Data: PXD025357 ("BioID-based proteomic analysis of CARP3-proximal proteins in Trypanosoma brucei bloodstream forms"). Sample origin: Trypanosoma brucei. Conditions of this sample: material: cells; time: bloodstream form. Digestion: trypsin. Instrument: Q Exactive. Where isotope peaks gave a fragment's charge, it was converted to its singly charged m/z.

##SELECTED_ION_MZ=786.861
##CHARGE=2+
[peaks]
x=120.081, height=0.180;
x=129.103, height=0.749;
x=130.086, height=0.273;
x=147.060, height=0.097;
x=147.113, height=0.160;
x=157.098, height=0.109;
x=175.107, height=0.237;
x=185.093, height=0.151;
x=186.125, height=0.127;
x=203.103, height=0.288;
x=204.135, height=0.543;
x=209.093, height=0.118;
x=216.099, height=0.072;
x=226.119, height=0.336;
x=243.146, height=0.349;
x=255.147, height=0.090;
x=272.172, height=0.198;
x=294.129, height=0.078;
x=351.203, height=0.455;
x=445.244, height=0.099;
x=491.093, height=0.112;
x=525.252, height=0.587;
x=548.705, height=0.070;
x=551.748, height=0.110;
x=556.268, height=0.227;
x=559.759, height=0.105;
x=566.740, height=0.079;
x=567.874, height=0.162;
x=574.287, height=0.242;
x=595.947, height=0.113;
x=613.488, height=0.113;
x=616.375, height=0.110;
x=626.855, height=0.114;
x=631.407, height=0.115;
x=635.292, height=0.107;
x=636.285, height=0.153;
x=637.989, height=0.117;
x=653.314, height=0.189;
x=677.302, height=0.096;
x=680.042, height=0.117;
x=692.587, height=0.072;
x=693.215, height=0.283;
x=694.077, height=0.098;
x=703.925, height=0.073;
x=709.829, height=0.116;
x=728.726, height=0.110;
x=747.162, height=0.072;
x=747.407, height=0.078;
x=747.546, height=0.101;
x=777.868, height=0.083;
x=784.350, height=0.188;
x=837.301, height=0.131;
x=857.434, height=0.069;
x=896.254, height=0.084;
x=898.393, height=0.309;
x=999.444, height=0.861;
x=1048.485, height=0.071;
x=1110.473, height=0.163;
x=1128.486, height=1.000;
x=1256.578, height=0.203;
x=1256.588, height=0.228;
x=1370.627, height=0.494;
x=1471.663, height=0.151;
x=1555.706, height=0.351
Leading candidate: TTNKETNMQC[Propionamide]FGK
Reliability: 0.90
Modifications: propionamide on C10 | Bond coverage: 12 of 12 | Protein's organism: Trypanosoma brucei | Observed mass: 1571.707 Da | Residues whose order the peaks leave open: none
Annotation: 147.113 [y1] | 204.135 [y2] | 351.203 [y3] | 525.252 [y4] | 653.314 [y5] | 784.350 [y6] | 898.393 [y7] | 999.444 [y8] | 1128.486 [y9] | 1256.578 [y10] | 1370.627 [y11] | 1471.663 [y12] | 203.103 [b2] | 445.244 [b4] | 574.287 [b5] | 1048.485 [b9] | 129.103 [y1-18] | 130.086 [y1-17] | 186.125 [y2-18] | 636.285 [y5-17] | 1110.473 [y9-18] | 677.302 [y11-17^2] | 185.093 [b2-18] | 556.268 [b5-18] | 175.107 [a2] | 777.868 [parent-18^2] | 216.099 [internal TN] | 243.146 [internal NK] | 120.081 [Imm-F]